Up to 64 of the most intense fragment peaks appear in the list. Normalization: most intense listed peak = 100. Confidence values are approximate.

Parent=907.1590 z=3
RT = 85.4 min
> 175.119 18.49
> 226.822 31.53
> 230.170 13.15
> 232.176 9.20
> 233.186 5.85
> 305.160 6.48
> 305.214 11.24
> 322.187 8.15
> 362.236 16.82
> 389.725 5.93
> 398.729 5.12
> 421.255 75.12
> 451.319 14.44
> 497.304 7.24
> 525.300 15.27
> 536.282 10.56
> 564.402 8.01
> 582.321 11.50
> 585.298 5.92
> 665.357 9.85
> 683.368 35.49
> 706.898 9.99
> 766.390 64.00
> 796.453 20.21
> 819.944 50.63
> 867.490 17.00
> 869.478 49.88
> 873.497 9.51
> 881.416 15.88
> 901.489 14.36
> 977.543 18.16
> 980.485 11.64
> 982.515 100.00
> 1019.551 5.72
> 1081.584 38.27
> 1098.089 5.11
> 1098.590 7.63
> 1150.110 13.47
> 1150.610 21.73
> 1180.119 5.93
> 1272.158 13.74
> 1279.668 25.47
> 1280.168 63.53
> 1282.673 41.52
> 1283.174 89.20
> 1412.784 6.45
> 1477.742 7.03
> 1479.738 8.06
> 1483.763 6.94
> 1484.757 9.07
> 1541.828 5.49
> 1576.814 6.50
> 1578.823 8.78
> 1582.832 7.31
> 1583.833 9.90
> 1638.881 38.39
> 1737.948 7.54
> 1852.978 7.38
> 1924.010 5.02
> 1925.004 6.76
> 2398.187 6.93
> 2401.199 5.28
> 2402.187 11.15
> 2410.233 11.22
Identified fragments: 175.119 y(1)+ +R, 322.187 y(2)+ +F, 421.255 y(3)+ +V, 536.282 y(4)+ +D, 766.390 y(6)+ +MV, 881.416 y(7)+ +D, 980.485 y(8)+ +V, 1412.784 y(9)+ +K[TMTpro], 706.898 y(9)++, 1541.828 y(10)+ +E, 1638.881 y(11)+ +P, 819.944 y(11)++, 1737.948 y(12)+ +V, 869.478 y(12)++, 1852.978 y(13)+ +D, 1924.010 y(14)+ +A, 1098.089 y(17)++ +GTL, 362.236 b(1)+ +[TMTpro]-G, 525.300 b(2)+ +Y, 582.321 b(3)+ +G, 683.368 b(4)+ +T, 796.453 b(5)+ +L, 867.490 b(6)+ +A, 982.515 b(7)+ +D, 1081.584 b(8)+ +V, 977.543 b(13)++, 1150.110 b(16)++ +MVD, 305.160 y(2)-NH3+, 665.357 b(4)-H2O+, 497.304 a(2)+, 901.489 parent-NH3+++, 873.497 internal PEK[TMTpro]VD, 305.214 tag ion, 1098.590 y(17)++ 13C, 1150.610 b(16)++ 13C, 1925.004 y(14)+ 13C
ID: [TMTpro]-GYGTLADVPEK[TMTpro]VDMVDVFR
Posterior probability: 0.99
Molecular formula: C110[13C]14H197N25[15N]4O36S | Calculated monoisotopic mass: 2718.4548 Da | Precursor mass error: +0.1 ppm | Share of listed intensity explained: 64% | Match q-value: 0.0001 | Observed mass: 2718.455 Da | Order not fixed by the main ion series: M14-V15

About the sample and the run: Protease used: trypsin. Instrument for these spectra: Orbitrap Fusion Lumos.